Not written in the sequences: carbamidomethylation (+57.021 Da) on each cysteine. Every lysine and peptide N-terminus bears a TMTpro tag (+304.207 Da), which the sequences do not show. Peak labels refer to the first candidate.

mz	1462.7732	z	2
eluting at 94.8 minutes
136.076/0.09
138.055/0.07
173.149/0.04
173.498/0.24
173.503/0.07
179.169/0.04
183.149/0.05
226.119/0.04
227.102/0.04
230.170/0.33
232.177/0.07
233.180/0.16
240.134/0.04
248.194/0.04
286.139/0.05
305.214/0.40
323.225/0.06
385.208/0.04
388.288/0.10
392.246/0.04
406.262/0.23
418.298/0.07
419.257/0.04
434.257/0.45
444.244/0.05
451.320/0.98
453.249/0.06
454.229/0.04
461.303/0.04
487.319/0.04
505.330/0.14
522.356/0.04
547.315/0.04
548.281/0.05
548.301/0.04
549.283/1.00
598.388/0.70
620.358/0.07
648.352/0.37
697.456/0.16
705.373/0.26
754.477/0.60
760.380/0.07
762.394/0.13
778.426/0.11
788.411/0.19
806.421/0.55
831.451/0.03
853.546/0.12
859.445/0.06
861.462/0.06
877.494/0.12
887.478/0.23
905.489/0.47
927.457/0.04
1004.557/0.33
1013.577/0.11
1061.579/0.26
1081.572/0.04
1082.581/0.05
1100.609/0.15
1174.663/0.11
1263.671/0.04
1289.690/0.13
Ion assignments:
| m/z | ion |
|---|---|
| 549.283 | b2 |
| 451.320 | y1 |
| 598.388 | y2 |
| 754.477 | y4 |
| 806.421 | b5 |
| 905.489 | b6 |
| 434.257 | b1 |
| 305.214 | cleaved tag |
| 648.352 | b3 |
| 1004.557 | b7 |
| 1061.579 | b8 |
| 705.373 | b4 |
| 406.262 | a1 |
| 887.478 | b6-18 |
| 788.411 | b5-18 |
| 697.456 | y3 |
| 1100.609 | y7 |
| 1289.690 | b10 |
| 877.494 | a6 |
| 853.546 | y5 |
| 1174.663 | b9 |
| 778.426 | a5 |
| 1013.577 | y6 |
| 136.076 | imm Y |
| 620.358 | a3 |
| 286.139 | int(GID) |
| 1263.671 | y8 |
| 385.208 | int(VGID) |
Proposed peptide: EDVGTVVGIDLGTTYSCVGVFK
ID confidence: high
Other contenders: nothing close
Mods: only the fixed ones
Formula: C118[13C]14H212N26[15N]4O41S
Monoisotopic mass: 2923.5498 Da
Mass error: -6.1 ppm
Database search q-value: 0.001
Source protein: Endoplasmic reticulum chaperone BiP (Hspa5, P06761)
Protein's organism: Rattus norvegicus
Observed mass: 2923.532 Da
Order not fixed by the main ion series: L11-T14

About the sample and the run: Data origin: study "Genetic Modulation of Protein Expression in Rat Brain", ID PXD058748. The biological material was derived from Rattus norvegicus. Proteins were subjected to digestion with trypsin. Instrument: Orbitrap Fusion, HCD.